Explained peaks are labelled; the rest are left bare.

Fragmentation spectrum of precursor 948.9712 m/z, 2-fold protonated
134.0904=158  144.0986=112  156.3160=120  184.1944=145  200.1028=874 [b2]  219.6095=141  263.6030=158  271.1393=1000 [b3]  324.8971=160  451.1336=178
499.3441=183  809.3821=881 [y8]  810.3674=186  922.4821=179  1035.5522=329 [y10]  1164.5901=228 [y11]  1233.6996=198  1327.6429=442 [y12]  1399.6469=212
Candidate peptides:
#1 AQAVEAYELLGASFANDK (confidence 90%)
Molecular formula: C84H129N21O29
Precursor error: +0.7 ppm
Share of listed intensity explained: 64%
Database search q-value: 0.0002
Precursor neutral mass: 1895.928 Da

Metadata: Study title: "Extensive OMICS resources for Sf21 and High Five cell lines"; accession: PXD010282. Species in the dataset: Spodoptera frugiperda and Trichoplusia ni. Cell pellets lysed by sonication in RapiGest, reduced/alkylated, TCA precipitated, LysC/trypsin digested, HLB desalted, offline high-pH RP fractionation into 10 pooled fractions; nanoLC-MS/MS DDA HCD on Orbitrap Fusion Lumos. Proteins were digested with trypsin. Fragment m/z values are singly charged equivalents where a charge could be assigned, and as recorded otherwise.